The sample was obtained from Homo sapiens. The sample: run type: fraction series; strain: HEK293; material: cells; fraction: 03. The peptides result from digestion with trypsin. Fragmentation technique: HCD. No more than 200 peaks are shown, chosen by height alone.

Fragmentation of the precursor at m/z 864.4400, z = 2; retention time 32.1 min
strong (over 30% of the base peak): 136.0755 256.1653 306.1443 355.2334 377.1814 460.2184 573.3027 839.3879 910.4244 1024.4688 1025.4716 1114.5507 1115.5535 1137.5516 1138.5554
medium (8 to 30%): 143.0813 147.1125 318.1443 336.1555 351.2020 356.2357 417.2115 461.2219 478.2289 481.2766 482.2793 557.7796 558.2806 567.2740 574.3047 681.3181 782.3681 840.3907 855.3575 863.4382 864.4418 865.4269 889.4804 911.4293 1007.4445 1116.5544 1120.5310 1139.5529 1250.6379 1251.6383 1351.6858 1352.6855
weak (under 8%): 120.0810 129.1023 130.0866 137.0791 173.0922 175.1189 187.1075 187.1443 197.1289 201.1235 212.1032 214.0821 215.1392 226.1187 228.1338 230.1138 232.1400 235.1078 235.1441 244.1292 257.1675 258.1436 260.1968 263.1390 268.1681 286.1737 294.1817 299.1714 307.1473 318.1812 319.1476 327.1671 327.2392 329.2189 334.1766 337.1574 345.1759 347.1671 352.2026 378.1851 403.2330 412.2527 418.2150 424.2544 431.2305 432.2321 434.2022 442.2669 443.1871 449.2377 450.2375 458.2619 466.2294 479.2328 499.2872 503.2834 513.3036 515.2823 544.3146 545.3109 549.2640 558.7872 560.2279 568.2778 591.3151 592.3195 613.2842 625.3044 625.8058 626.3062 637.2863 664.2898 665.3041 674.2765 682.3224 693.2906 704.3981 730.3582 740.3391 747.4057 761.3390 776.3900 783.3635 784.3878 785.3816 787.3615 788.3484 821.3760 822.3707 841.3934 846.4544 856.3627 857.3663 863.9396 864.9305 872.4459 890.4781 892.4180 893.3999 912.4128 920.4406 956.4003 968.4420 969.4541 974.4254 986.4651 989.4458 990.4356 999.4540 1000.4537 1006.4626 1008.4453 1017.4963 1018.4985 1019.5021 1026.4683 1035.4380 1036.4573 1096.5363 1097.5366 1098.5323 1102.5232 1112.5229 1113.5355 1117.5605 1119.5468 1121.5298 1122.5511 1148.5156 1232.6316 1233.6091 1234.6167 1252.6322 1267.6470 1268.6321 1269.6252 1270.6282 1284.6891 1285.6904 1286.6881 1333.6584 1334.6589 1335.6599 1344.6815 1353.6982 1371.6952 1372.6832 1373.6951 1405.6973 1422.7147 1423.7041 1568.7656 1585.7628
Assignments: 120.0810 (immonium F) | 129.1023 (y1-H2O) | 130.0866 (y1-NH3) | 136.0755 (immonium Y) | 137.0791 (immonium Y 13C) | 143.0813 (b1) | 147.1125 (y1) | 173.0922 (AT internal) | 187.1443 (TI-CO internal) | 197.1289 (TI-H2O internal) | 212.1032 (AGT-H2O internal) | 215.1392 (TI internal) | 228.1338 (LN internal) | 230.1138 (AGT internal) | 235.1078 (YA internal) | 286.1737 (ATI internal) | 294.1817 (y2) | 299.1714 (LNA internal) | 306.1443 (b2) | 307.1473 (b2 13C) | 318.1443 (YAT-H2O internal) | 319.1476 (YAT-H2O internal 13C) | 334.1766 (y3-NH3) | 336.1555 (YAT internal) | 337.1574 (YAT internal 13C) | 351.2020 (y3) | 352.2026 (y3 13C) | 377.1814 (b3) | 378.1851 (b3 13C) | 412.2527 (ILNA internal) | 442.2669 (TILN internal) | 449.2377 (YATI internal) | 450.2375 (a4) | 460.2184 (b4-H2O) | 461.2219 (b4-H2O 13C) | 466.2294 (y4) | 478.2289 (b4) | 479.2328 (b4 13C) | 549.2640 (y5-H2O) | 567.2740 (y5) | 568.2778 (y5 13C) | 573.3027 (b5-H2O) | 574.3047 (b5-H2O 13C) | 591.3151 (b5) | 592.3195 (b5 13C) | 664.2898 (y6-NH3) | 681.3181 (y6) | 682.3224 (y6 13C) | 704.3981 (b6) | 782.3681 (y7) | 784.3878 (y15-H2O++) | 821.3760 (y8-H2O) | 839.3879 (y8) | 840.3907 (y8 13C) | 841.3934 (y8 13C2) | 872.4459 (b8-NH3) | 889.4804 (b8) | 890.4781 (b8 13C) | 892.4180 (y9-H2O) | 893.3999 (y9-NH3) | 910.4244 (y9) | 911.4293 (y9 13C) | 1006.4626 (y10-H2O) | 1007.4445 (y10-NH3) | 1008.4453 (y10-NH3 13C) | 1024.4688 (y10) | 1025.4716 (y10 13C) | 1026.4683 (y10 13C2) | 1119.5468 (y11-H2O) | 1120.5310 (y11-NH3) | 1121.5298 (y11-NH3 13C) | 1137.5516 (y11) | 1138.5554 (y11 13C) | 1139.5529 (y11 13C2) | 1232.6316 (y12-H2O) | 1233.6091 (y12-NH3) | 1234.6167 (y12-NH3 13C) | 1250.6379 (y12) | 1251.6383 (y12 13C) | 1252.6322 (y12 13C2) | 1334.6589 (y13-NH3) | 1335.6599 (y13-NH3 13C) | 1351.6858 (y13) | 1352.6855 (y13 13C) | 1353.6982 (y13 13C2) | 1405.6973 (y14-NH3) | 1422.7147 (y14) | 1568.7656 (y15-NH3)
Peptide call: [Carbamyl]-VYATILNAGTNTDGFK (near certain)
Mods: carbamylation on the N-terminus; Precursor mass error: +7.4 ppm; Protein: Fatty acid synthase (FASN, P49327); Location: 242-257; Protein's organism: Homo sapiens; Neutral mass: 1726.865 Da; Order not fixed by the main ion series: none